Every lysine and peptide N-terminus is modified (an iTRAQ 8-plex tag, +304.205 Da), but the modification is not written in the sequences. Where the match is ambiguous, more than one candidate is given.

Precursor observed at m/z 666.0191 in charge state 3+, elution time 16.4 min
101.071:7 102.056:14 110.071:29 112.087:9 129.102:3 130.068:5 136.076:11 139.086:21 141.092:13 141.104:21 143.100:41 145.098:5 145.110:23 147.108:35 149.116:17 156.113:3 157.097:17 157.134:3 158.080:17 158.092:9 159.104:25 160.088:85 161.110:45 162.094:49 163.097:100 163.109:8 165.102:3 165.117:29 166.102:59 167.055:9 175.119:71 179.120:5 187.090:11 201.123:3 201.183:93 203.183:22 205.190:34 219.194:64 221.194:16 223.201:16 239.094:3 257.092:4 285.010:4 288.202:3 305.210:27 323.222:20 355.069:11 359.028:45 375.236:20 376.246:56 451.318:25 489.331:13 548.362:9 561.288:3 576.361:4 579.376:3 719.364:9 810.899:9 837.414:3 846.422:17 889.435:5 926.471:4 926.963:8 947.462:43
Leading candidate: AISTSERPMGTGESLR
Confidence: 0.99
Chemical formula: C75[13C]7H142N25[15N]O29S
Calculated monoisotopic mass: 1995.0362 Da
Precursor mass error: -0.4 ppm
Share of listed intensity explained: 23%
Backbone bonds with an ion: 9 of 15
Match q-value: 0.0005
Precursor neutral mass: 1995.035 Da
Order taken from the database: T4-R7, P8-M9, G10-T11, G12-E13
Labelled peaks:
ion	m/z
y1+	175.12
y2+	288.20
y3+	375.24
y5+	561.29
y7+	719.36
y9+	947.46
y15++	810.90
b1+	376.25
b2+	489.33
b3+	576.36
y1-NH3+	158.09
b14-NH3++	846.42
a3+	548.36
Imm-E	102.06
Imm-R-NH3	112.09
intact tag	305.21

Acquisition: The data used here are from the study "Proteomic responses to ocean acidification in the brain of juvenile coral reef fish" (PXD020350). Sample source (organism): Acanthochromis polyacanthus. Experimental condition: material: whole brain; time: juvenile, 5 weeks old; extract: protein, tryptic peptides, SCX fractionated; mixed channels: control and elevated CO2 (short-term, long-term, inter-generational) for sensitive and tolerant parental phenotypes. Proteolysis: trypsin. Which instrument? Q Exactive HF.